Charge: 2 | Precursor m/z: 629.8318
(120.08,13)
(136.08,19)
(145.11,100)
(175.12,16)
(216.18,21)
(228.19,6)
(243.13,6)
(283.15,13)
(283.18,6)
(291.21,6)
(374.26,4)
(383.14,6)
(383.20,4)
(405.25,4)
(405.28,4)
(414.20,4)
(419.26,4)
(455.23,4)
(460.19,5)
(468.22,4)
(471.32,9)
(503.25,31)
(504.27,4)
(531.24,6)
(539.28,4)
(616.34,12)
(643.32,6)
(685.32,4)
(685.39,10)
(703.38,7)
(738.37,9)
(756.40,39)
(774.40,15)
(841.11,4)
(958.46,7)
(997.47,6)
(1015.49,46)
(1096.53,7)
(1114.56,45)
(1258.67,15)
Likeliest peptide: (itraq4)-VGSDLSAFYR
Probability: 0.99
Next best: none
Modified residues: an iTRAQ 4-plex tag on the N-terminus
Mass error: +1.2 ppm
Explained intensity: 65%
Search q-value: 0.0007
Precursor neutral mass: 1257.649 Da
Order not shown by the fragments: S3-D4, F8-Y9
Fragment annotation: 120.08 is Imm-F; 145.11 is whole tag; 175.12 is y1; 216.18 is a1; 283.18 is b2-H2O; 468.22 is y3-NH3; 503.25 is b4; 616.34 is b5; 643.32 is y5; 703.38 is b6; 738.37 is y6-H2O; 756.40 is y6; 774.40 is b7; 958.46 is y8; 997.47 is y9-H2O; 1015.49 is y9; 1258.67 is precursor

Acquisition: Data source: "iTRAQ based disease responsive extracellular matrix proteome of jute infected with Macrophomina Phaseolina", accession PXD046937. Sample from Corchorus olitorius. Conditions of this sample: run type: fraction series; material: seedling extracellular matrix; extract: CaCl2-extracted cell wall proteins; itraq mix: uninfected control (114), Macrophomina phaseolina infected 24 h (115), 48 h (116), 96 h (117); fraction: SCX fraction 6. The enzyme used for digestion was trypsin. Spectra from TripleTOF 6600.